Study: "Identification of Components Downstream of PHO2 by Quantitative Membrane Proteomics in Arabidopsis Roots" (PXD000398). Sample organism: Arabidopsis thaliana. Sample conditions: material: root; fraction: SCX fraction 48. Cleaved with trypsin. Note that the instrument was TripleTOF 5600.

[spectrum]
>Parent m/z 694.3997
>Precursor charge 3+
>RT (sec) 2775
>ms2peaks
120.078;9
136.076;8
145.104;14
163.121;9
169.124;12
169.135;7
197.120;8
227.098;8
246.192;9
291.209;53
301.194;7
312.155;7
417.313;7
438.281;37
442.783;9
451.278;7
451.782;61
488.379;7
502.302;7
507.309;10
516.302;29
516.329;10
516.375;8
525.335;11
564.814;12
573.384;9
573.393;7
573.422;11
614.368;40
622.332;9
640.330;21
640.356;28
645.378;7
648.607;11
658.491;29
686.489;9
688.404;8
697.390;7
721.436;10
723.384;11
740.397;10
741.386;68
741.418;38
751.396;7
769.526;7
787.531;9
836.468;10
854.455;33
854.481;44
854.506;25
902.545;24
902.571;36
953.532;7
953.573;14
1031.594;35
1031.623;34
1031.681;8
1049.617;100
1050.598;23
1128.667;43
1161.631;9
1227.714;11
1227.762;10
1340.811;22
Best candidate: (itraq4)-K(itraq4)VGLTDEPVITDSFK(itraq4)
Posterior probability: 99%
Chemical formula: C86[13C]9H157N20[15N]3O28; Precursor error: -0.4 ppm; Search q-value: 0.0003; Residues the ladder does not order: D12-S13
Annotation:
Imm-F	120.078
y1	291.209
y4-NH3²⁺	312.155
b1	417.313
y2	438.281
b6-H2O²⁺	442.783
b6²⁺	451.782
a2	488.379
y3-H2O	507.309
b7²⁺	516.302
b2	516.375
b3	573.393
b9²⁺	614.368
y4-H2O	622.332
y4	640.330
b4	686.489
p-H2O³⁺	688.404
b11²⁺	721.436
y5-H2O	723.384
y5	741.386
b5-H2O	769.526
b5	787.531
y6-H2O	836.468
y6	854.481
b6	902.545
y7	953.532
b7	1031.594
y8	1050.598
b8	1128.667
y9-H2O	1161.631
b9	1227.714
b10	1340.811